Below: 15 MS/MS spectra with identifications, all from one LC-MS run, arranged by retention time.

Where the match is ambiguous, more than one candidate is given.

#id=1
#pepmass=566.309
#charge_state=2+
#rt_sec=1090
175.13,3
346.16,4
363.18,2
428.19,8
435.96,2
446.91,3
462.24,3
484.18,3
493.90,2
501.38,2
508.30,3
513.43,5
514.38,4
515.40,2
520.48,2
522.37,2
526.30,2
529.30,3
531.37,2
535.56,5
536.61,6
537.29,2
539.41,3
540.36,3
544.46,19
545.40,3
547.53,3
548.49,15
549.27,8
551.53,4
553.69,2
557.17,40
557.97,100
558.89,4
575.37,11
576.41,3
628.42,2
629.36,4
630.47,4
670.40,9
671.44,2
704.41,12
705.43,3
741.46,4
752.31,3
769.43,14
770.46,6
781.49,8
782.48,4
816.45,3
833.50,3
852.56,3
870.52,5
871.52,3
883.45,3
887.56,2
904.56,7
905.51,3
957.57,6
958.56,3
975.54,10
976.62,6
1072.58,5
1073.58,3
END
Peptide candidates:
1) RAAEELVTSR - very high
Calculated mass: 1130.6044 Da
Ions assigned: {"769.43": "b7", "704.41": "y6", "575.37": "y5", "975.54": "y9", "670.40": "b6", "428.19": "b4", "904.56": "y8", "976.62": "y9 M+1", "770.46": "b7 M+1", "870.52": "b8", "346.16": "y3-NH3", "741.46": "a7", "576.41": "y5 M+1", "705.43": "y6 M+1", "752.31": "b7-NH3", "529.30": "a5", "852.56": "b8-H2O", "905.51": "y8 M+1", "871.52": "b8 M+1", "462.24": "y4", "816.45": "y7-NH3", "175.13": "y1", "833.50": "y7", "671.44": "b6 M+1", "887.56": "y8-NH3", "363.18": "y3"}

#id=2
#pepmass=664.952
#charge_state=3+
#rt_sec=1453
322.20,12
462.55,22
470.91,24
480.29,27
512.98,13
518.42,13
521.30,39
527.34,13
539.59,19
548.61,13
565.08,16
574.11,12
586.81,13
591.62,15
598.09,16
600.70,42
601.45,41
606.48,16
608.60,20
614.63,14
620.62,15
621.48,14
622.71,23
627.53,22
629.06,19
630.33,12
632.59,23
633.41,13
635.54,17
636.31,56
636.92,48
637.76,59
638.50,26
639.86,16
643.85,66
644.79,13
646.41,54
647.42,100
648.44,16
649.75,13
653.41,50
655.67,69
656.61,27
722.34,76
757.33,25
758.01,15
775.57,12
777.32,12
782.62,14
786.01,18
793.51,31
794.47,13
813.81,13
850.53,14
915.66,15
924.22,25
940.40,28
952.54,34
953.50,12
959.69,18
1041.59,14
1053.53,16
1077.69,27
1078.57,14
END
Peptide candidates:
1) TMRDEYGVTM[Oxidation]AGGQGEM[Oxidation]K - very high
Calculated mass: 1991.8387 Da
Ions assigned: {"722.34": "y7", "636.31": "b11++", "600.70": "b10++", "521.30": "y10++", "952.54": "b8", "793.51": "y8", "940.40": "y9", "480.29": "y4", "924.22": "b17++", "757.33": "b14++", "470.91": "y9++", "786.01": "b15++", "1053.53": "b9", "850.53": "b16++", "1041.59": "y10", "794.47": "y8 M+1", "527.34": "b9++", "953.50": "b8 M+1"}

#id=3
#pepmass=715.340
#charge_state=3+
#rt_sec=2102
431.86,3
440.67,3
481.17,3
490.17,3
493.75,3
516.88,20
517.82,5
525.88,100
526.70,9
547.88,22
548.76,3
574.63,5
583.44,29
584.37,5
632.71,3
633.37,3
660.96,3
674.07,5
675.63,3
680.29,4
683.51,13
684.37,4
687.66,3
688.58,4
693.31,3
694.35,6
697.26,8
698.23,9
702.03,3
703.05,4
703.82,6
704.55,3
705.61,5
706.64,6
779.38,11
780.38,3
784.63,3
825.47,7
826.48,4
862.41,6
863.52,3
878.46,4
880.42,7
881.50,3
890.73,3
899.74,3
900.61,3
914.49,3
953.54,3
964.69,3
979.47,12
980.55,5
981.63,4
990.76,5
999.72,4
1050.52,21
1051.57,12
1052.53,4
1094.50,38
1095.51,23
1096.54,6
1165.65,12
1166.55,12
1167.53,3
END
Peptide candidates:
1) TDKYGDVTVDPQTM[Oxidation]ETSIK - very high
Calculated mass: 2142.9991 Da
Ions assigned: {"525.88": "y9++", "1094.50": "b10", "583.44": "y10++", "1095.51": "b10 M+1", "547.88": "b10++", "1050.52": "y9", "516.88": "y9-H2O++", "683.51": "y12++", "979.47": "b9", "1165.65": "y10", "1051.57": "y9 M+1", "779.38": "b7", "825.47": "y7", "880.42": "b8", "862.41": "b8-H2O", "980.55": "b9 M+1", "680.29": "b6", "826.48": "y7 M+1", "780.38": "b7 M+1", "881.50": "b8 M+1", "953.54": "y8", "863.52": "b8-H2O M+1"}

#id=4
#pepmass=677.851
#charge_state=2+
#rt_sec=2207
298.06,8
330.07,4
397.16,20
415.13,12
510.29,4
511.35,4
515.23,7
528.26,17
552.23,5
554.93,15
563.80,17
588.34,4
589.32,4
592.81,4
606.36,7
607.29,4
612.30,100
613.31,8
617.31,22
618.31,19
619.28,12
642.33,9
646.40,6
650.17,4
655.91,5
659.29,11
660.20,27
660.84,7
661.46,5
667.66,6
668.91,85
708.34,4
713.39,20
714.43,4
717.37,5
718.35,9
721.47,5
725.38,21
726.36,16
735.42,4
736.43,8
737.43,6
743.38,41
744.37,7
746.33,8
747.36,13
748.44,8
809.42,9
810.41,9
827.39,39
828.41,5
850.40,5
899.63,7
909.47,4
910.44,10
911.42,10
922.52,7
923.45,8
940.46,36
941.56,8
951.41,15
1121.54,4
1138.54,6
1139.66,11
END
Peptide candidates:
1) DISVINTPPENR - very high
Calculated mass: 1353.6888 Da
Ions assigned: {"612.30": "y5", "668.91": "precursor-H2O++", "743.38": "b7", "827.39": "y7", "940.46": "y8", "725.38": "b7-H2O", "713.39": "y6", "397.16": "b4-H2O", "528.26": "b5", "563.80": "y10++", "554.93": "y10-H2O++", "415.13": "b4", "810.41": "y7-NH3", "642.33": "b6", "809.42": "y7-H2O", "941.56": "y8 M+1", "923.45": "y8-NH3", "298.06": "b3-H2O", "613.31": "y5 M+1", "922.52": "y8-H2O", "744.37": "b7 M+1", "515.23": "y4", "828.41": "y7 M+1", "510.29": "b5-H2O", "909.47": "a9", "714.43": "y6 M+1"}

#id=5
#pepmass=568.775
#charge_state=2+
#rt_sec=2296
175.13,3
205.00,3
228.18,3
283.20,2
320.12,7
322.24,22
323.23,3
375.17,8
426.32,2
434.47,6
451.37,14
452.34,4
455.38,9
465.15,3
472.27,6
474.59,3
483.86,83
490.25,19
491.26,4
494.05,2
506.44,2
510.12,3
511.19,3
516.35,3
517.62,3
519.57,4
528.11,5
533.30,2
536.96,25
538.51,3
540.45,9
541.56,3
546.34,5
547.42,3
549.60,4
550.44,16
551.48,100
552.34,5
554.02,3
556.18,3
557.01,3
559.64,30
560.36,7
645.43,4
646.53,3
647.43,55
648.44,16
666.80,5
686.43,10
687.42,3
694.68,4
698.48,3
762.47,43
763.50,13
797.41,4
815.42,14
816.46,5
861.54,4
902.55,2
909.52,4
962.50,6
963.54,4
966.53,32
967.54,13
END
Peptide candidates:
1) GIGM[Oxidation]DPVEFR - very high
Calculated mass: 1135.5332 Da
Ions assigned: {"483.86": "y8++", "647.43": "y5", "762.47": "y6", "966.53": "y8", "559.64": "precursor-H2O++", "322.24": "y2", "490.25": "b5", "648.44": "y5 M+1", "550.44": "y4", "815.42": "b8", "451.37": "y3", "763.50": "y6 M+1", "967.54": "y8 M+1", "686.43": "b7", "455.38": "y7++", "540.45": "y9++", "375.17": "b4", "472.27": "b5-H2O", "962.50": "b9", "816.46": "b8 M+1", "452.34": "y3 M+1", "909.52": "y7", "491.26": "b5 M+1", "963.54": "b9 M+1", "797.41": "b8-H2O", "687.42": "b7 M+1", "175.13": "y1", "228.18": "b3", "533.30": "y4-NH3"}

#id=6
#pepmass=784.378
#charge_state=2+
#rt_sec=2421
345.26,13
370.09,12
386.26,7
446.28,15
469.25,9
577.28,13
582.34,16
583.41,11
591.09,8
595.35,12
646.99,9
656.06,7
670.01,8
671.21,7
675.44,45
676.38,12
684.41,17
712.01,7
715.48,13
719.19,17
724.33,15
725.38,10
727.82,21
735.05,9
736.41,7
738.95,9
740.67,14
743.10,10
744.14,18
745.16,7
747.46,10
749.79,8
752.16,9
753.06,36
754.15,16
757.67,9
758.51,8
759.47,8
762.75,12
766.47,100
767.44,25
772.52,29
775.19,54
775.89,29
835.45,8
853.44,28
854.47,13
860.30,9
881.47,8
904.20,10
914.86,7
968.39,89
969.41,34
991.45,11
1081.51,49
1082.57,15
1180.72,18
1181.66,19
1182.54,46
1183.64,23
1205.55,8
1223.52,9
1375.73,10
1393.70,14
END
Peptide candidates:
1) LSGQTLDEM[Oxidation]MTAVR - very high
Calculated mass: 1566.7382 Da
Ions assigned: {"968.39": "y8", "775.19": "precursor-H2O++", "1081.51": "y9", "1182.54": "y10", "675.44": "y12-H2O++", "969.41": "y8 M+1", "853.44": "y7", "1183.64": "y10 M+1", "727.82": "y13++", "684.41": "y12++", "582.34": "b6-H2O", "446.28": "y4", "1082.57": "y9 M+1", "724.33": "y6", "1393.70": "b13", "345.26": "y3", "854.47": "y7 M+1", "577.28": "y5", "715.48": "b7", "991.45": "b9", "469.25": "b5-H2O", "1223.52": "b11", "835.45": "y7-H2O", "1205.55": "b11-H2O", "656.06": "y11++", "386.26": "b4"}

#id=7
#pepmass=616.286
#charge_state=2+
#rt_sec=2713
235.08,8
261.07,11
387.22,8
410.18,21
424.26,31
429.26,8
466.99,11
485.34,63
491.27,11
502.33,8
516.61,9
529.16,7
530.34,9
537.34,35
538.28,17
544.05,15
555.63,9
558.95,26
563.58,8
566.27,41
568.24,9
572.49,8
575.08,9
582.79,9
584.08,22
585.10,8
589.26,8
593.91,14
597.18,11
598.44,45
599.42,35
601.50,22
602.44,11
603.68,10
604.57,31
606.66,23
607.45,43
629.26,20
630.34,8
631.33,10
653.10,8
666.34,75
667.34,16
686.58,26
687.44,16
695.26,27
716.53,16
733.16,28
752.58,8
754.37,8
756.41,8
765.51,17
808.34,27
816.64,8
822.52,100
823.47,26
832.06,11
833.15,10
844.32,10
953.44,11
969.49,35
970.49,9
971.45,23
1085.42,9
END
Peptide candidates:
1) DFM[Oxidation]GVELYNK - very high
Calculated mass: 1230.5591 Da
Ions assigned: {"822.52": "y7", "666.34": "y5", "485.34": "y8++", "607.45": "precursor-H2O++", "566.27": "b5", "537.34": "y4", "969.49": "y8", "424.26": "y3", "695.26": "b6", "808.34": "b7", "558.95": "y9++", "823.47": "y7 M+1", "971.45": "b8", "410.18": "b3", "538.28": "y4 M+1", "765.51": "y6", "667.34": "y5 M+1", "953.44": "b8-H2O", "261.07": "y2", "970.49": "y8 M+1", "1085.42": "b9", "235.08": "a2"}

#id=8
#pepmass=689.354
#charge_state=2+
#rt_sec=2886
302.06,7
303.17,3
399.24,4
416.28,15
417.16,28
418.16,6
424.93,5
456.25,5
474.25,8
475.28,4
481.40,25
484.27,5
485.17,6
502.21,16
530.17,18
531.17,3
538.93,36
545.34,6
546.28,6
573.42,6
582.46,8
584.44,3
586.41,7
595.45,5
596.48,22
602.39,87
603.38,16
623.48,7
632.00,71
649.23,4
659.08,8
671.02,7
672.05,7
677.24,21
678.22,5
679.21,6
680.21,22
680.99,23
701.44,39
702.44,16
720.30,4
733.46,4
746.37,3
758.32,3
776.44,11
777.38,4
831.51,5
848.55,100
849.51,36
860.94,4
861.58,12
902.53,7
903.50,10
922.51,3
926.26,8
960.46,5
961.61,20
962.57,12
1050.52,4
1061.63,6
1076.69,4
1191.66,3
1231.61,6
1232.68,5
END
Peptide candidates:
1) DADDIFVGEIRK - very high
Calculated mass: 1376.6936 Da
Ions assigned: {"848.55": "y7", "602.39": "y5", "632.00": "y11++", "701.44": "y6", "849.51": "y7 M+1", "538.93": "y9++", "417.16": "b4", "481.40": "y8++", "680.21": "precursor-H2O++", "596.48": "y10++", "677.24": "b6", "961.61": "y8", "530.17": "b5", "702.44": "y6 M+1", "502.21": "a5", "603.38": "y5 M+1", "416.28": "y3", "962.57": "y8 M+1", "776.44": "b7", "302.06": "b3", "545.34": "y4", "1231.61": "b11", "418.16": "b4 M+1", "424.93": "y7++", "831.51": "y7-NH3", "1232.68": "b11 M+1", "678.22": "b6 M+1", "1076.69": "y9", "777.38": "b7 M+1", "584.44": "y5-H2O", "531.17": "b5 M+1", "1191.66": "y10", "758.32": "b7-H2O"}

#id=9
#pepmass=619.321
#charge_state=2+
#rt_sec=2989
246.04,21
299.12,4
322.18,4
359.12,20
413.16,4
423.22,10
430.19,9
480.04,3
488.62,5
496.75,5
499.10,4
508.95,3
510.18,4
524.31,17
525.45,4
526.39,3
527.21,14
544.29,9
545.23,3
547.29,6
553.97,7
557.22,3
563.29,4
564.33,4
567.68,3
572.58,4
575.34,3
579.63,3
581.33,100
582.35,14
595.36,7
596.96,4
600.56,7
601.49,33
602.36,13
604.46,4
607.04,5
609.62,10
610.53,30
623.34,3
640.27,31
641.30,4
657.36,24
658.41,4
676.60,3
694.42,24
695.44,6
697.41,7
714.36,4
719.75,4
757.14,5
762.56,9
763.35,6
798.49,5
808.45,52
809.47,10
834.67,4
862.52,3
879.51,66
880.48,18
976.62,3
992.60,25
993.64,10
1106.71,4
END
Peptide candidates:
1) MNIANIGTTFR - very high
Calculated mass: 1236.6285 Da
Ions assigned: {"581.33": "y5", "879.51": "y8", "808.45": "y7", "640.27": "b6-NH3", "610.53": "precursor-H2O++", "992.60": "y9", "694.42": "y6", "657.36": "b6", "246.04": "b2", "359.12": "b3", "880.48": "y8 M+1", "524.31": "y4", "527.21": "b5-NH3", "582.35": "y5 M+1", "809.47": "y7 M+1", "993.64": "y9 M+1", "423.22": "y3", "430.19": "b4", "544.29": "b5", "697.41": "b7-NH3", "553.97": "y10++", "695.44": "y6 M+1", "798.49": "b8-NH3", "714.36": "b7", "563.29": "y5-H2O", "658.41": "b6 M+1", "322.18": "y2", "641.30": "b6-NH3 M+1", "413.16": "b4-NH3", "525.45": "y4 M+1", "1106.71": "y10", "545.23": "b5 M+1", "862.52": "y8-NH3"}

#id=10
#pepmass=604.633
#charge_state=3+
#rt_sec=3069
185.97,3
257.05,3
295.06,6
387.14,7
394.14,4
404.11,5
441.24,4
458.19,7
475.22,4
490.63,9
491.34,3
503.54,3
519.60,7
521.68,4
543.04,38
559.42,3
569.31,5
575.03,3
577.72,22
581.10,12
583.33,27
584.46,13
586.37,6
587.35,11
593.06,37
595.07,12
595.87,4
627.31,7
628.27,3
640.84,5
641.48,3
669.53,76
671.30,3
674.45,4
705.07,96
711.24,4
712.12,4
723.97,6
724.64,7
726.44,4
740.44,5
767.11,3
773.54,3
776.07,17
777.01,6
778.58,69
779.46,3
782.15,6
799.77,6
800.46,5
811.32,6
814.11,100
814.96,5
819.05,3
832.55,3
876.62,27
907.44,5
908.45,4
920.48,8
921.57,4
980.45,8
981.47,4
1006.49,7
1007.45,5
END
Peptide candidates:
1) ANAM[Oxidation]AGLENIALWHER - very high
Calculated mass: 1810.8785 Da
Ions assigned: {"814.11": "y14++", "705.07": "y12++", "669.53": "y11++", "778.58": "y13++", "543.04": "y14+++", "593.06": "b12++", "581.10": "y15+++", "387.14": "b4-NH3", "458.19": "b5-NH3", "740.44": "y5", "640.84": "y10++", "404.11": "b4", "475.22": "b5", "441.24": "y3", "185.97": "b2", "257.05": "b3"}

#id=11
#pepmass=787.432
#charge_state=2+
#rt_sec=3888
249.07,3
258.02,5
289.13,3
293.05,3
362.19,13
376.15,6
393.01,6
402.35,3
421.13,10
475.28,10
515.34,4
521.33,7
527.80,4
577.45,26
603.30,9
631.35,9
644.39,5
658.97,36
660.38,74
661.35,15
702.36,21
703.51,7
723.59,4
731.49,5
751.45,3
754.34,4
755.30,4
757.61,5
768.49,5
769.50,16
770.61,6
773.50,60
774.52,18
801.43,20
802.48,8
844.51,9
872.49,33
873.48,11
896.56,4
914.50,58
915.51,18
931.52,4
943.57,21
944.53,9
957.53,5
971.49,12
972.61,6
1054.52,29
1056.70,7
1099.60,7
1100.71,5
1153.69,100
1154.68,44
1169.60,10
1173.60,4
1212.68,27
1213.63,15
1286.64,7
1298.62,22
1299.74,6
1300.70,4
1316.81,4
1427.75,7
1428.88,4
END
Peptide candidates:
1) GAEYPLAVLGQISQK - very high
Calculated mass: 1572.8512 Da
Ions assigned: {"1153.69": "y11", "660.38": "y6", "773.50": "y7", "914.50": "b9", "1154.68": "y11 M+1", "658.97": "y12++", "872.49": "y8", "1212.68": "b12", "577.45": "y11++", "943.57": "y9", "702.36": "b7", "801.43": "b8", "774.52": "y7 M+1", "915.51": "b9 M+1", "661.35": "y6 M+1", "1213.63": "b12 M+1", "362.19": "y3", "971.49": "b10", "873.48": "y8 M+1", "475.28": "y4", "421.13": "b4", "944.53": "y9 M+1", "603.30": "y5", "631.35": "b6", "802.48": "b8 M+1", "703.51": "b7 M+1", "1099.60": "b11", "1056.70": "y10", "972.61": "b10 M+1", "258.02": "b3", "1100.71": "b11 M+1", "896.56": "b9-H2O", "1316.81": "y12", "723.59": "y13++"}

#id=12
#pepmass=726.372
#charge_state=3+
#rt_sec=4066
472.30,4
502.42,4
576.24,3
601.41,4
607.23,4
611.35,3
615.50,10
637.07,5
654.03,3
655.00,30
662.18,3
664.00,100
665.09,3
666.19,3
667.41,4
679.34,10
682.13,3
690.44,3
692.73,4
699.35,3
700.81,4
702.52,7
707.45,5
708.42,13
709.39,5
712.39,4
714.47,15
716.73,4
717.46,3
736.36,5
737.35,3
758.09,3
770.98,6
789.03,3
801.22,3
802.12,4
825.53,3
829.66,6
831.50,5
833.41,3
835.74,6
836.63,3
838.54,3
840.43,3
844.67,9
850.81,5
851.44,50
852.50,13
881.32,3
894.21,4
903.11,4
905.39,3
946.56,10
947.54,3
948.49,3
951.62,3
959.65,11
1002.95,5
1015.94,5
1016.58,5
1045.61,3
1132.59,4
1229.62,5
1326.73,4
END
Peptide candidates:
1) FQTIM[Oxidation]VDPPSVDETVEILK - very high
Calculated mass: 2176.0973 Da
Ions assigned: {"664.00": "y12++", "851.44": "b7", "655.00": "y12-H2O++", "708.42": "a6", "852.50": "b7 M+1", "959.65": "b17++", "946.56": "y8", "615.50": "y11++", "844.67": "y15++", "702.52": "y6", "770.98": "y14++", "1229.62": "y11", "831.50": "y7", "736.36": "b6", "601.41": "y5", "472.30": "b4-H2O", "502.42": "y4", "1326.73": "y12", "947.54": "y8 M+1", "833.41": "b7-H2O", "951.62": "y17++"}

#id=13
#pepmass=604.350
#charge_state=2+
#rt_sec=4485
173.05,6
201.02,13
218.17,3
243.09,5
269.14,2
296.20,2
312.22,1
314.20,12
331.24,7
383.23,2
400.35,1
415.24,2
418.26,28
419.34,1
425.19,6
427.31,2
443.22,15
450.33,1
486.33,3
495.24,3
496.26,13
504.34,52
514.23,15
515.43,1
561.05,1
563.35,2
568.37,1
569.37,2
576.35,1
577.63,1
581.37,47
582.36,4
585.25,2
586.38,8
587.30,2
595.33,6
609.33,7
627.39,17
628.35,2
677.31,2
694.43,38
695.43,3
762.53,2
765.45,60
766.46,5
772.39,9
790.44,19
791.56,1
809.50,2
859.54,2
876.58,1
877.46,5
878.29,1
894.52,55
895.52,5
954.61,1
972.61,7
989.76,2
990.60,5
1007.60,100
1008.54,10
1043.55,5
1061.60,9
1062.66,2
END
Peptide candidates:
1) SILEAIYSLAK - very high
Calculated mass: 1206.6860 Da
Ions assigned: {"1007.60": "y9", "765.45": "y7", "894.52": "y8", "504.34": "y9++", "581.37": "y5", "694.43": "y6", "418.26": "y4", "790.44": "b7", "627.39": "b6", "443.22": "b4", "514.23": "b5", "496.26": "b5-H2O", "201.02": "b2", "314.20": "b3", "1008.54": "y9 M+1", "1061.60": "b10", "772.39": "b7-H2O", "972.61": "b9-H2O", "609.33": "b6-H2O", "331.24": "y3", "425.19": "b4-H2O", "595.33": "precursor-H2O++", "173.05": "a2", "1043.55": "b10-H2O", "766.46": "y7 M+1", "895.52": "y8 M+1", "582.36": "y5 M+1", "218.17": "y2", "695.43": "y6 M+1", "486.33": "a5", "859.54": "b8-H2O", "415.24": "a4", "1062.66": "b10 M+1", "628.35": "b6 M+1", "791.56": "b7 M+1", "419.34": "y4 M+1", "515.43": "b5 M+1"}

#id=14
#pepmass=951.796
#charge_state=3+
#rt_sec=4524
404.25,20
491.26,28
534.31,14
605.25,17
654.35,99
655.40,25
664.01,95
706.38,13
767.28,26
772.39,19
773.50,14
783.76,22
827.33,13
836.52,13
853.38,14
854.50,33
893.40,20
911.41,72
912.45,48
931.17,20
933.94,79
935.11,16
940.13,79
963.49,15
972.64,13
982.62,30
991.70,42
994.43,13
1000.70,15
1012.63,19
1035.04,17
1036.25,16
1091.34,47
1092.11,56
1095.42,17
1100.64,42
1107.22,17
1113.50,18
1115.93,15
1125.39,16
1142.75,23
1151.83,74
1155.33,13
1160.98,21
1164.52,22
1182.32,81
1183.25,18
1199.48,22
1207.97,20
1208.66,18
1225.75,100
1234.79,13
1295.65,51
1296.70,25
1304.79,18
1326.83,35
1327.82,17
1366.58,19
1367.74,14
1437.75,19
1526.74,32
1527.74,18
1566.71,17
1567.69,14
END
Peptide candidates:
1) YGEAIATFESLIAAESSTTGSIYSGTAR - very high
Calculated mass: 2852.3716 Da
Ions assigned: {"1225.75": "b24++", "654.35": "y6", "1182.32": "b23++", "911.41": "y9", "1295.65": "b12", "912.45": "y9 M+1", "991.70": "b20-H2O++", "1100.64": "b22++", "854.50": "y8", "982.62": "b9", "491.26": "y5", "767.28": "y7", "655.40": "y6 M+1", "1296.70": "b12 M+1", "1164.52": "b11-H2O", "783.76": "b15++", "1160.98": "y23++", "404.25": "y4", "893.40": "y9-H2O or y18++", "1012.63": "y10", "1437.75": "b14", "1366.58": "b13", "1113.50": "y11", "1304.79": "b26++", "1035.04": "b21-H2O++", "1566.71": "b15", "605.25": "b6", "1125.39": "y22++", "1000.70": "b20++", "1567.69": "b15 M+1", "1367.74": "b13 M+1", "853.38": "b8", "534.31": "b5", "994.43": "y10-H2O", "706.38": "b7", "836.52": "y17++ or y8-H2O", "827.33": "b16++ or y17-H2O++"}

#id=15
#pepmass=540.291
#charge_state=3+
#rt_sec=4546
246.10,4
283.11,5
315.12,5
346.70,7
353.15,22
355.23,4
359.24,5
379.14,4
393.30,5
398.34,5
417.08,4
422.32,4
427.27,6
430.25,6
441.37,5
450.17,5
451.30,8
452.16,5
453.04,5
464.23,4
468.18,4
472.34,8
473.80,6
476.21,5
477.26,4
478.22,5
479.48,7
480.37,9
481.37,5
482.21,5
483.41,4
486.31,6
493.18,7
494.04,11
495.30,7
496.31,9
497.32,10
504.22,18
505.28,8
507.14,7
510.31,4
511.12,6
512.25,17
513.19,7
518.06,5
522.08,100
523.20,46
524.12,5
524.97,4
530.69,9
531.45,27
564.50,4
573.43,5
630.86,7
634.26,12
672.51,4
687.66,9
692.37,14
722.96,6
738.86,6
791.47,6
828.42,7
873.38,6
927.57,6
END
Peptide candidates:
1) AALAAVEMAVFDALAR - high
Calculated mass: 1617.8549 Da
Ions assigned: {"692.37": "y6", "497.32": "b6 or y9++", "687.66": "b14++", "828.42": "b9", "791.47": "y7", "430.25": "y4", "927.57": "b10", "359.24": "y3", "398.34": "b5", "246.10": "y2"}

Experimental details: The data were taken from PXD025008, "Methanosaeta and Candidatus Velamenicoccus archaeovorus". The sample: run type: fraction series; organism: Methanosaeta and Candidatus Velamenicoccus archaeovorus (enrichment culture); material: cells; medium: methanogenic medium with limonene as carbon source; extract: 10 000 S pellet (10kS cells); fraction: gel slice 01. Digestion enzyme: trypsin. The measurements used LTQ Orbitrap Velos as the mass spectrometer and CID for fragmentation. The fragment scans are low resolution (about ±0.5 m/z).